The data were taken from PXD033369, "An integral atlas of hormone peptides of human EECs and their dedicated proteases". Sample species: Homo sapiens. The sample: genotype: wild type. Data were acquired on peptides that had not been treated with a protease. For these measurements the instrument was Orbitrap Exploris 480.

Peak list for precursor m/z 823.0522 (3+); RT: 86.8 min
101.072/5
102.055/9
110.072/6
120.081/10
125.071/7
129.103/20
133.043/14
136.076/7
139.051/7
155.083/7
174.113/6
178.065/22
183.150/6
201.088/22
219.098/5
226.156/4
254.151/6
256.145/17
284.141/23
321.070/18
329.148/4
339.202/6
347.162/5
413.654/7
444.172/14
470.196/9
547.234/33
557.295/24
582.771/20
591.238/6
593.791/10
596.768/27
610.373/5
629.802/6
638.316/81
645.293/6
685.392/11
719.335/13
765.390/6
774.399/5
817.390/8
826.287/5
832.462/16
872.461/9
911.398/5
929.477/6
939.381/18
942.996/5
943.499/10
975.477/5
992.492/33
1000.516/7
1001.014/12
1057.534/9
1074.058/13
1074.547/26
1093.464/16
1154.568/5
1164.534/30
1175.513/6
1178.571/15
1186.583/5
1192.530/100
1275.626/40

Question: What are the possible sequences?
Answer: C(+57.02)C(+57.02)FDSRIPGVPWC(+57.02)FKPLQEA
ID confidence: firm

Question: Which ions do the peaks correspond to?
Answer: 101.07 (imm(Q)) | 102.06 (imm(E)) | 120.08 (imm(F)) | 133.04 (a1) | 155.08 (int(PG)) | 201.09 (y2-H2O) | 219.10 (y2) | 226.16 (int(KP)) | 254.15 (int(PGV)) | 256.15 (int(PW-CO)) | 284.14 (int(PW)) | 321.07 (b2) | 329.15 (y3-H2O) | 339.20 (int(PLQ)) | 413.65 (b6++) | 444.17 (int(PWC(+57.02))) | 470.20 (b7++) | 547.23 (b9++) | 557.30 (y5) | 591.24 (int(PWC(+57.02)F)) | 596.77 (b10++) | 629.80 (y10-NH3++) | 638.32 (y10++) | 645.29 (b11++) | 685.39 (y6) | 719.34 (int(PWC(+57.02)FK)) | 832.46 (y7) | 939.38 (b7) | 943.00 (y16++) | 943.50 (y16++ iso1) | 992.49 (y8) | 1000.52 (y17++) | 1001.01 (y17++ iso1) | 1093.46 (b9) | 1164.53 (a10) | 1175.51 (b10-NH3) | 1178.57 (y9) | 1192.53 (b10) | 1275.63 (y10)

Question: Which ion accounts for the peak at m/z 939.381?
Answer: The peak at m/z 939.381 belongs to b7, i.e. the first 7 residues (CCFDSRI), charge 1+.